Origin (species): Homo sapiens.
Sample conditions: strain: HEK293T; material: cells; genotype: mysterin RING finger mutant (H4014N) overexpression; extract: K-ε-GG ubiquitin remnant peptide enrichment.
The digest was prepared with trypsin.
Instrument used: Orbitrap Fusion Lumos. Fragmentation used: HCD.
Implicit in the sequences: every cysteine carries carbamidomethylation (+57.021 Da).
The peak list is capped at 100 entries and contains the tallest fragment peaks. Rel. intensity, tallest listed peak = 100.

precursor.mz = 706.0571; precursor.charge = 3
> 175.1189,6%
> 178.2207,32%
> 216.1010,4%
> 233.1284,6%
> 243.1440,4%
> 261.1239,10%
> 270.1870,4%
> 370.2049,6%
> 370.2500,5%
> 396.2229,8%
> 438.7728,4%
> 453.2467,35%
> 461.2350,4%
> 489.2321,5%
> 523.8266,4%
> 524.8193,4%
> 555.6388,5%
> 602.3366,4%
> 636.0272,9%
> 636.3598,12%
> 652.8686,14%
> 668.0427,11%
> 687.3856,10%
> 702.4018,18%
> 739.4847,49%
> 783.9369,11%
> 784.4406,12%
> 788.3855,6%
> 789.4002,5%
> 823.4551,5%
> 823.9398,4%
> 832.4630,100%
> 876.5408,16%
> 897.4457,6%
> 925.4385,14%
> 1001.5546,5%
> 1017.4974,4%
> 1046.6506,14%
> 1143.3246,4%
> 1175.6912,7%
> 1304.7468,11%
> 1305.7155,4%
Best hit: [-17.0265]-QVK[+114.0429]PYVEEGLHPQIIIR
Est. probability: 99%
Modified residues: cyclisation to pyroglutamate on the N-terminus and a diglycine remnant of ubiquitin on K3
Formula: C97H154N26O27
Error: +0.8 ppm
Bond coverage: 10 of 16
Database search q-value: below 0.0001
Taxon: Homo sapiens
Neutral mass: 2115.149 Da
Residues the ladder does not order: Q1-V2, G9-L10, P12-I16
Peak assignments: 175.1189 (y1+) | 739.4847 (y6+) | 370.2500 (y6++) | 876.5408 (y7+) | 438.7728 (y7++) | 1046.6506 (y9+) | 523.8266 (y9++) | 1175.6912 (y10+) | 1304.7468 (y11+) | 652.8686 (y11++) | 702.4018 (y12++) | 783.9369 (y13++) | 832.4630 (y14++) | 636.0272 (y15+++) | 453.2467 (b3+) | 823.4551 (y14-H2O++) | 823.9398 (y14-NH3++) | 233.1284 (int. PY-CO) | 261.1239 (int. PY) | 489.2321 (int. PYVE) | 636.3598 (y15+++ 13C) | 784.4406 (y13++ 13C)